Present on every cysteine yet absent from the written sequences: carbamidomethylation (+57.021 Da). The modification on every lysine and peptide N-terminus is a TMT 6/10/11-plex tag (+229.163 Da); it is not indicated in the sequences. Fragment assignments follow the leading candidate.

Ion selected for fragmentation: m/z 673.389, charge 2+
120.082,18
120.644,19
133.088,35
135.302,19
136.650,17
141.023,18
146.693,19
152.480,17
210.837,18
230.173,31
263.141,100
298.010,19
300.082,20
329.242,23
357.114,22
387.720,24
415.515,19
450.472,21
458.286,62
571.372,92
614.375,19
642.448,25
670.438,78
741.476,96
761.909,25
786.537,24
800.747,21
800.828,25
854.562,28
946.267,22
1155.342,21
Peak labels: y2 = 263.141; b5 = 741.476; b3 = 571.372; b4 = 670.438; b2 = 458.286; whole tag = 230.173; b6 = 854.562; a4 = 642.448; b1 = 329.242; F immonium = 120.082
Proposed peptide: VEIVAINDPF
Confidence in the match: 99%
Close rivals: nothing close
Chemical formula: C60[13C]4H101N12[15N]O18
Explained intensity: 55%
Neutral mass: 1344.763 Da
Residues the ladder does not order: N7-D8, P9-F10

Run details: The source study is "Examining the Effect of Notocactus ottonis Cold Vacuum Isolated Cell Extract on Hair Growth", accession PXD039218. Proteins were proteolysed with trypsin. Fragmentation was carried out by HCD, with Q Exactive as the instrument.